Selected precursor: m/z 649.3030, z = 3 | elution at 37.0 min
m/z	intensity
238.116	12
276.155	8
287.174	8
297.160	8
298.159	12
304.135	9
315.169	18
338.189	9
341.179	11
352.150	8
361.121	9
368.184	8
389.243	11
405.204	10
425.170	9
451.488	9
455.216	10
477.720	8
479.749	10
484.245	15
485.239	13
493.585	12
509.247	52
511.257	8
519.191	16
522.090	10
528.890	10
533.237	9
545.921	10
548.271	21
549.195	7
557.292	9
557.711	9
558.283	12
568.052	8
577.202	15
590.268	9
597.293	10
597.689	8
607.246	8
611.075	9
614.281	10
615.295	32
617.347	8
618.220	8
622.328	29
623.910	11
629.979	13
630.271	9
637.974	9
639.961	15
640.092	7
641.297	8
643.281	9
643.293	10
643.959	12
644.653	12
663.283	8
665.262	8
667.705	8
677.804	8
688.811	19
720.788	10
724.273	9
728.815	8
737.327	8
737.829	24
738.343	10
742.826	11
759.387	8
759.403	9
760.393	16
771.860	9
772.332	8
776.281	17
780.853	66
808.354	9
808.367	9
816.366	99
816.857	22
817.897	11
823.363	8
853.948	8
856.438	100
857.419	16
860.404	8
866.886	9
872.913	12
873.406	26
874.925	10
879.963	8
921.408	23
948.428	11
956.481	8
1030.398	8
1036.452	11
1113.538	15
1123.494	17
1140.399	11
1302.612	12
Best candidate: NSIASC[Propionamide]ADEQPHIGNYR (99%)
Theoretical neutral mass: 1944.8748 Da; Matched intensity: 36%; Cleavages seen: 10 of 16; Species: Homo sapiens; Order not shown by the fragments: N1-S2, C6-D8, E9-Q10, G14-N15, Y16-R17
Interpreted peaks: 287.174 is a3, 297.160 is b3-H2O, 315.169 is b3, 338.189 is y2, 455.216 is b5-H2O, 484.245 is y8-NH3++, 509.247 is y4, 548.271 is y9-H2O++, 622.328 is y5, 641.297 is y11-H2O++, 643.293 is prec-H2O+++, 728.815 is y12-NH3++, 737.327 is y12++, 759.387 is y6, 772.332 is y13-NH3++, 780.853 is y13++, 816.366 is y14++, 856.438 is y7, 872.913 is y15++, 1113.538 is y9

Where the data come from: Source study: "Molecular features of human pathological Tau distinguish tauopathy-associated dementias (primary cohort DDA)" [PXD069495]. The biological material was derived from Homo sapiens. Sample details: material: cerebral cortex; clinical group: chronic traumatic encephalopathy; extract: sarkosyl-insoluble fraction. The proteins had been digested by trypsin. Measured on timsTOF Pro.